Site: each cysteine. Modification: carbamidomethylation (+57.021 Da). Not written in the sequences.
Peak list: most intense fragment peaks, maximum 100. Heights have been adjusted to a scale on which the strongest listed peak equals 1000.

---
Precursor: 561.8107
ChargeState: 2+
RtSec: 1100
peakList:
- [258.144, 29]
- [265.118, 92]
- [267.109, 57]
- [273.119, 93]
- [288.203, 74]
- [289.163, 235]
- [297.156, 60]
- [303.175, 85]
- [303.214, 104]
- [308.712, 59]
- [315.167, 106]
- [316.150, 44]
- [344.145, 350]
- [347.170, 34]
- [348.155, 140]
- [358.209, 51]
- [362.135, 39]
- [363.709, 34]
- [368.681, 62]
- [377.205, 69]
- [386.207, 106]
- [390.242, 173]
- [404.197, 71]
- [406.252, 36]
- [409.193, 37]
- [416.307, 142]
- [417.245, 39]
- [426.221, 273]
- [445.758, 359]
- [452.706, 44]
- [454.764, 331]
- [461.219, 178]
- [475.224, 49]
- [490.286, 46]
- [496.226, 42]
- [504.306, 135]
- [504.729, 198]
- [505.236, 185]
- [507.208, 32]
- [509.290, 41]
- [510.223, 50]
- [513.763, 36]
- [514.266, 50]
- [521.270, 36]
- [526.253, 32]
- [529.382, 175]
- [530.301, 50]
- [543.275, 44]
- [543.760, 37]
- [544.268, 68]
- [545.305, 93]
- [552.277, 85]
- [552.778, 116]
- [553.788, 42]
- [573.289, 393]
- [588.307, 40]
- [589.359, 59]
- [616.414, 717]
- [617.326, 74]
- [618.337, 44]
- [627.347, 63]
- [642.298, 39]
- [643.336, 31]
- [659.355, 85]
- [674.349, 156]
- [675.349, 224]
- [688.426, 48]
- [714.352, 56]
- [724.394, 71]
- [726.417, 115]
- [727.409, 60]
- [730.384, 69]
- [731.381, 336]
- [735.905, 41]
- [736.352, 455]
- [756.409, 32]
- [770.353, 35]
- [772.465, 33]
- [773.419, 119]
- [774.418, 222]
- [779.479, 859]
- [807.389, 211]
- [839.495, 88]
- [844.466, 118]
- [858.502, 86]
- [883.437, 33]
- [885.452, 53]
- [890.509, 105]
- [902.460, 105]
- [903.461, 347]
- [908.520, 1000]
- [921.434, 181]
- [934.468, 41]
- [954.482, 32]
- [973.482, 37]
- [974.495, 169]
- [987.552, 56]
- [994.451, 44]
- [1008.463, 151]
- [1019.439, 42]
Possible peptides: {"DVEYSIIKR": "99%"}
Mods: none
Formula: C50H83N13O16
Theoretical neutral mass: 1121.6081 Da
Backbone bonds with an ion: 5 of 8
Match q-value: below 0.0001
From protein: Adventurous gliding motility protein AglS (aglS, Q1CX96)
Position in protein: 151-159
Taxon: Myxococcus xanthus
Ion assignments: 908.520 (y7), 779.479 (y6), 616.414 (y5), 445.758 (y7-H2O 2+), 344.145 (b3), 454.764 (y7 2+), 529.382 (y4), 390.242 (y6 2+), 890.509 (y7-H2O), 303.214 (y2), 308.712 (y5 2+), 316.150 (a3), 507.208 (b4)

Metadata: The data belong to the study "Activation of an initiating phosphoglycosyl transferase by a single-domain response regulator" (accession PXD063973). The origin of the sample is Myxococcus xanthus DK 1622. Recorded for this sample: strain: DK1622 background; material: cells. The digesting enzyme was trypsin. Data were collected with HCD fragmentation on Orbitrap Exploris 480.